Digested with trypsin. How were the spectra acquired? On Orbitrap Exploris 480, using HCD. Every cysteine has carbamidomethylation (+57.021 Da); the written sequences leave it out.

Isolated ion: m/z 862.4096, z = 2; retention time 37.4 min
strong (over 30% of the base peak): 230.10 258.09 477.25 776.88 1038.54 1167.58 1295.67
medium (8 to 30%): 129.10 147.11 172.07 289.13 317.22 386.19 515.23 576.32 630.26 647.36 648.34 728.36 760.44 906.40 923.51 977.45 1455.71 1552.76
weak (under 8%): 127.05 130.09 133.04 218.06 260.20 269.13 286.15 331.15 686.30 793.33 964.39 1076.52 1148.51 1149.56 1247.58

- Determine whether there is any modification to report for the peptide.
  No modifications to list.

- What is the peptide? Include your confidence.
  GNPCKEDYLAVCGLK (near certain, 99%)

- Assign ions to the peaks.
  147.11 y1, 260.20 y2, 317.22 y3, 477.25 y4, 576.32 y5, 647.36 y6, 760.44 y7, 923.51 y8, 1038.54 y9, 1167.58 y10, 1295.67 y11, 648.34 y11(2+), 1455.71 y12, 728.36 y12(2+), 1552.76 y13, 776.88 y13(2+), 172.07 b2, 269.13 b3, 686.30 b6, 964.39 b8, 1148.51 b10, 1247.58 b11, 129.10 y1-H2O, 130.09 y1-NH3, 218.06 int(CG), 230.10 int(PC-CO), 258.09 int(PC), 289.13 int(CK), 331.15 int(AVC), 386.19 int(PCK), 515.23 int(PCKE), 630.26 int(PCKED), 793.33 int(PCKEDY), 133.04 imm(C(cam))

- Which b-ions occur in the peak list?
  b2, b3, b6, b8, b10 and b11.

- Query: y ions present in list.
  y1, y2, y3, y4, y5, y6, y7, y8, y9, y10, y11, y12 and y13.